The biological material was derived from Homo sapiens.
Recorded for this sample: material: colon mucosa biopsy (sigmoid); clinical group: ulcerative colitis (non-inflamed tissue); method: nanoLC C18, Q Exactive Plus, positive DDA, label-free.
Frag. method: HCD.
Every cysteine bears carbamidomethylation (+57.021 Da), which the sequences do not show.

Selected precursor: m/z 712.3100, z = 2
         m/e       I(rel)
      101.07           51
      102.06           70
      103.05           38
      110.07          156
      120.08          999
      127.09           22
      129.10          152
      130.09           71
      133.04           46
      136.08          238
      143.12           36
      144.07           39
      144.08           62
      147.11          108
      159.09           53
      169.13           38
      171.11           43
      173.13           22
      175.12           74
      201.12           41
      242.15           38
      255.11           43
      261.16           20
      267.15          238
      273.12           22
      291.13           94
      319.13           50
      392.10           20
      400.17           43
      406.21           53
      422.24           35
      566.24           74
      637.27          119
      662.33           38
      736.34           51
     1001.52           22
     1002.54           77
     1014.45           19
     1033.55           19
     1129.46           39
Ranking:
1. FFDDYVACCVK: very likely
Chemical formula: C64H90N14O19S2 | Calculated mass: 1422.5948 Da | Explained intensity: 66% | Backbone bonds with an ion: 7 of 10 | Protein match: Grancalcin (GCA, P28676)
Fragment annotation: 120.08 -> imm(F), 267.15 -> a2, 136.08 -> imm(Y), 129.10 -> y1-H2O, 637.27 -> y5, 147.11 -> y1, 566.24 -> y4, 130.09 -> y1-NH3, 406.21 -> y3, 736.34 -> y6, 133.04 -> imm(C(cam)), 171.11 -> int(VA), 1129.46 -> y9, 143.12 -> int(VA-CO), 392.10 -> int(ACC), 1014.45 -> y8